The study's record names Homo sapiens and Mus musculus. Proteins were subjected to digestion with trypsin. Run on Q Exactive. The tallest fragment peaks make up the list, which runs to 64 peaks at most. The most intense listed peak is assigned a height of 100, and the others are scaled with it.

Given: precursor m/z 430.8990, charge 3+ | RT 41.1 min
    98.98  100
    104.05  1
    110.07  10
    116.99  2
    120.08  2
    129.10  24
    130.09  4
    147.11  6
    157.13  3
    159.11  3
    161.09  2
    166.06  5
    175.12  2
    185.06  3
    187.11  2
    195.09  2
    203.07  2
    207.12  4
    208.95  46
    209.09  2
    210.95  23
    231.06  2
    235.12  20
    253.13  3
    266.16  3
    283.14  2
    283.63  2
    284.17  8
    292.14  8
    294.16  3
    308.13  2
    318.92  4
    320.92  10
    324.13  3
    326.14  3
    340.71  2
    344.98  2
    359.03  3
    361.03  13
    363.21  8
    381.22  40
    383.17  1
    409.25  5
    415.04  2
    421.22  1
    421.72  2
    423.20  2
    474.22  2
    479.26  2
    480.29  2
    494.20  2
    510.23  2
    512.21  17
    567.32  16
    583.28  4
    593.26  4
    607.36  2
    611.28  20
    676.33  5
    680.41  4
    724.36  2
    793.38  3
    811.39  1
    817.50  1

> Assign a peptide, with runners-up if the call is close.
TSHGEVISVPHK (99%)

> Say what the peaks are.
* 147.11 = y1
* 284.17 = y2
* 381.22 = y3
* 480.29 = y4
* 567.32 = y5
* 680.41 = y6
* 340.71 = y6 2+
* 326.14 = b3
* 383.17 = b4
* 512.21 = b5
* 611.28 = b6
* 724.36 = b7
* 811.39 = b8
* 129.10 = y1-H2O
* 130.09 = y1-NH3
* 266.16 = y2-H2O
* 363.21 = y3-H2O
* 308.13 = b3-H2O
* 494.20 = b5-H2O
* 593.26 = b6-H2O
* 793.38 = b8-H2O
* 161.09 = a2
* 583.28 = a6
* 324.13 = internal-HGE
* 421.22 = internal-SVPH
* 423.20 = internal-HGEV
* 110.07 = immonium H

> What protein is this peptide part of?
Metaxin-1 (MTX1, Q13505, Homo sapiens), residues 207 to 218.

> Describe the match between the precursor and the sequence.
The expected m/z is 430.8982, making the error +1.8 ppm.

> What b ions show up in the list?
b3, b4, b5, b6, b7 and b8.

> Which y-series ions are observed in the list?
y1, y2, y3, y4, y5 and y6.